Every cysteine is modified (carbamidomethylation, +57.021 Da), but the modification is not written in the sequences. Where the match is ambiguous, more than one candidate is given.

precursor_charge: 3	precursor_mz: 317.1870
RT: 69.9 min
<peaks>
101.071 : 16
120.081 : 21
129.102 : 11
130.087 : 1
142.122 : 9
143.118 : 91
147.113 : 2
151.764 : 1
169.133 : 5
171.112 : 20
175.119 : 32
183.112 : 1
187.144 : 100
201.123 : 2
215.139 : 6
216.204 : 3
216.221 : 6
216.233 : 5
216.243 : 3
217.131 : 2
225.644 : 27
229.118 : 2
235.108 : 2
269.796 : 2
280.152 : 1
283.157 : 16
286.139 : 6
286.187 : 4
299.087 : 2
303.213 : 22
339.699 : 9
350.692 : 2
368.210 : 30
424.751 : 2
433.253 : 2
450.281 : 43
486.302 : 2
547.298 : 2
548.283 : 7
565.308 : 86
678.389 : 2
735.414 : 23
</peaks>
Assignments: 175.119 [y1 +R] | 303.213 [y2 +K] | 450.281 [y3 +F] | 225.644 [y3^2] | 565.308 [y4 +D] | 283.157 [y4^2] | 678.389 [y5 +L] | 339.699 [y5^2] | 735.414 [y6 +G] | 368.210 [y6^2] | 424.751 [y7^2 +I] | 215.139 [b2 +TI] | 286.187 [y2-NH3] | 433.253 [y3-NH3] | 217.131 [y3-NH3^2] | 547.298 [y4-H2O] | 548.283 [y4-NH3] | 187.144 [a2] | 143.118 [int. IG-CO] | 171.112 [int. IG] | 201.123 [int. LD-CO] | 229.118 [int. LD] | 286.139 [int. GLD] | 120.081 [F immonium]
Best hit: TIGLDFKR
Estimated confidence: firm, 99%
Modifications: none | Chemical formula: C43H72N12O12 | Precursor mass error: -0.1 ppm | Explained intensity: 88% | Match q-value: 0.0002 | Protein: ATPase associated with various cellular activities, AAA_3 (NAMH_0439, B9L899) | Location: 65-72 | Observed mass: 948.539 Da | Stretches of unproven order: none

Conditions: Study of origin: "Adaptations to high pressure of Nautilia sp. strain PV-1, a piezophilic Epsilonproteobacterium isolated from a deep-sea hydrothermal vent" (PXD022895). The analysed material came from Nautilia sp. PV-1. The proteins had been digested by trypsin. The mass spectrometer was Q Exactive HF.